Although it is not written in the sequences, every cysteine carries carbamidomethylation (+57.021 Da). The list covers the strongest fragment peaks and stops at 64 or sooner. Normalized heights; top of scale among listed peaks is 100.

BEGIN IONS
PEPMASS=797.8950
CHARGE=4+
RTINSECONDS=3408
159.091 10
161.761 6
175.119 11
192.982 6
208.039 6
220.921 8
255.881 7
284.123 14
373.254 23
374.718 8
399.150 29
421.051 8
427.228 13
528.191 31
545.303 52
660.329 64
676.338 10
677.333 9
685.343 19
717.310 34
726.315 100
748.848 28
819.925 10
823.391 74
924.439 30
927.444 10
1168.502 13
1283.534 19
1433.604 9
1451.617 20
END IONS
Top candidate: GAINAAWDKLGGSAGVLGVPADDETYDGDVVR
Conf.: probable
Mods: none; Formula: C138H214N38O49; Mass error: +2.7 ppm; Matched intensity: 86%; Taxon: Mycolicibacterium smegmatis; Neutral mass: 3187.551 Da; Residues the ladder does not order: G1-A5, A6-G15, V16-G18, P20-A21, D23-E24, G28-D29
Fragment annotation:
m/z 159.091: imm W
m/z 175.119: y1
m/z 284.123: int. PAD
m/z 373.254: y3
m/z 399.150: int. PADD
m/z 427.228: b5
m/z 528.191: int. PADDE
m/z 545.303: y5
m/z 660.329: y6
m/z 676.338: b15-H2O(2+)
m/z 685.343: b15(2+)
m/z 717.310: y13-H2O(2+)
m/z 726.315: y13(2+)
m/z 819.925: b18(2+)
m/z 823.391: y7
m/z 924.439: y8
m/z 1168.502: y10
m/z 1283.534: y11
m/z 1433.604: y13-H2O
m/z 1451.617: y13

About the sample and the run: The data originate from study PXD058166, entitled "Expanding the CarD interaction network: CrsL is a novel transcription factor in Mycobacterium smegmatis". The sample derives from Mycolicibacterium smegmatis. FLAG pull-downs were used to find interaction partners of the essential transcription factor CarD and of ApeB in Mycobacterium smegmatis. Eluates from CarD-FLAG, ApeB-FLAG and untagged wild-type strains were analysed at exponential and stationary growth phase, one run each. Sample conditions: material: cells; genotype: CarD-FLAG; treatment: anhydrotetracycline induction; dose: 1 ng/mL anhydrotetracycline; time: stationary phase (24 h); medium: Middlebrook 7H9 with 0.2% glycerol and 0.05% Tween 80; extract: anti-FLAG immunoprecipitation eluate. Digested with trypsin. Acquired on Orbitrap Fusion Lumos with HCD.